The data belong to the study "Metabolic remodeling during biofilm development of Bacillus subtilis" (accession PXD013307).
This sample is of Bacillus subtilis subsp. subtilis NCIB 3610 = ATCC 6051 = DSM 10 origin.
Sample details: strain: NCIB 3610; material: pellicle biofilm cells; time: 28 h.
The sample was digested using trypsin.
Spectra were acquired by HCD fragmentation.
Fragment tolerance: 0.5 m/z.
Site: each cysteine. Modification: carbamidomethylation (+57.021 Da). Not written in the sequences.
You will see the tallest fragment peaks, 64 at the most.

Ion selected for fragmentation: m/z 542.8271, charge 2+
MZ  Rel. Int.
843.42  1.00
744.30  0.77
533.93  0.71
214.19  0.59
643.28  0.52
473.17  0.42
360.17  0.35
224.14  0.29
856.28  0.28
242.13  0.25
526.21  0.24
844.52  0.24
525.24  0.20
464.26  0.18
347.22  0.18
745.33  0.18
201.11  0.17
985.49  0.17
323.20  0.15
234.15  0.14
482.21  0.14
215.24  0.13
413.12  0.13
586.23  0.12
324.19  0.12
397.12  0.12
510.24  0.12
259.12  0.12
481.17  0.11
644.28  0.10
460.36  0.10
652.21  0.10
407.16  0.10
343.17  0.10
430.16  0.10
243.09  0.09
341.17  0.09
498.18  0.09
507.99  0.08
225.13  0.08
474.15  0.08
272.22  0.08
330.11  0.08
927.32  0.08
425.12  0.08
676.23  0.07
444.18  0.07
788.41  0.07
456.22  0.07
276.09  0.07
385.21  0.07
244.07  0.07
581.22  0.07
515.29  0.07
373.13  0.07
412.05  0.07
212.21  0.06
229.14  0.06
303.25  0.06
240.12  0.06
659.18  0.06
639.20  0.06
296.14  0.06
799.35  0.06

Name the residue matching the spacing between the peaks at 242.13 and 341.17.
For a gap of 99.04, the match is valine (V), with residue mass 99.07.

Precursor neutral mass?
It is 1083.640 Da, since (m/z − 1.00728) × 2 gives that value.

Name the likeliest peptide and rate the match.
QIVTGIIGAGR
Confidence in the match: 0.99

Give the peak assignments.
  843.42 y9
  744.30 y8
  533.93 precursor-H2O++
  214.19 a2
  643.28 y7
  473.17 y5
  360.17 y4
  224.14 b2-H2O
  242.13 b2
  844.52 y9 iso1
  745.33 y8 iso1
  323.20 b3-H2O
  482.21 b5-NH3
  586.23 y6
  481.17 b5-H2O
  644.28 y7 iso1
  343.17 y4-NH3
  341.17 b3
  474.15 y5 iso1
  425.12 b4-NH3
  456.22 y5-NH3
  303.25 y3

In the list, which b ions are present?
b2 and b3.

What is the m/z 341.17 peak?
Ion: b3. m/z: 341.17. Corresponds to the first 3 residues (QIV), charge 1+.